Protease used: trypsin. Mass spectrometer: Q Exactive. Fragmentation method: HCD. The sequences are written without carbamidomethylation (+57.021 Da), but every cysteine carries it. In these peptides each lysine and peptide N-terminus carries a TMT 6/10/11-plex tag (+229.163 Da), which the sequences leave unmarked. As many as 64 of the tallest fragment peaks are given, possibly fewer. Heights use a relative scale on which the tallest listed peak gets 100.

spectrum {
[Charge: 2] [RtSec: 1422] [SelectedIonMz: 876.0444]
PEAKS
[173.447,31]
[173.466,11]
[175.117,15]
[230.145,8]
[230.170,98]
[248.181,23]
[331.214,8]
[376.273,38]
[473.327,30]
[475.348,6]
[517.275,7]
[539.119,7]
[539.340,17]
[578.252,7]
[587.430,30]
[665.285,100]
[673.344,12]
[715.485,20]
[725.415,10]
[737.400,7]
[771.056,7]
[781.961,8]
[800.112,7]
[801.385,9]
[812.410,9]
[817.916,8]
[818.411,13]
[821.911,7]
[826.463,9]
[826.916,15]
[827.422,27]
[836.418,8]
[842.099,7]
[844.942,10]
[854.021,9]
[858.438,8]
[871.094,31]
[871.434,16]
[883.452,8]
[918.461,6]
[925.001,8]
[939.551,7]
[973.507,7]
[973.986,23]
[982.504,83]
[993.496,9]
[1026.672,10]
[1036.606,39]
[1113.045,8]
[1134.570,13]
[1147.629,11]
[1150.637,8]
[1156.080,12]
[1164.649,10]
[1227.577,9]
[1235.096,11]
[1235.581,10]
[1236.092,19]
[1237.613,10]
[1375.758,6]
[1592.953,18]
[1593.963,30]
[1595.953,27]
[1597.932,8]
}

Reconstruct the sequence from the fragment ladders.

With m/z 876.0444 and charge 2+, the precursor has a neutral mass of 1750.074 Da.

y ions: C-terminus first, starting mass water plus a proton (19.018):
y1 376.273: +357.255 = K(+229.16)
y2 539.340: +163.067 = Y
y3 725.415: +186.075 = W
y4 826.463: +101.048 = T
y5 939.551: +113.088 = L/I
y6 1036.606: +97.055 = P
y7 1164.649: +128.043 = Q
The whole peptide (MH+) lies 586.43 above the last y ion, matching K(+229.16) with the terminal +229.16

b series read N-terminus first; origin at a proton (1.007):
b1 587.430: +586.423 = K(+229.16) with the terminal +229.16
b2 715.485: +128.055 = Q
b? 1026.672: +311.187 = a gap, not read here
Difference between MH+ less water and the last b ion: 706.40 = a gap, not read here

The spectrum matches KQPLTWYK, whose calculated mass is 1750.075 Da. The masses do not tell L from I, so that choice is not read from the ladders.

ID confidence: 99%
Fragment ions: 376.273 = y1; 539.340 = y2; 725.415 = y3; 826.463 = y4; 939.551 = y5; 1036.606 = y6; 1164.649 = y7; 587.430 = b1; 715.485 = b2; 1026.672 = b5; 1147.629 = y7-NH3; 230.170 = whole tag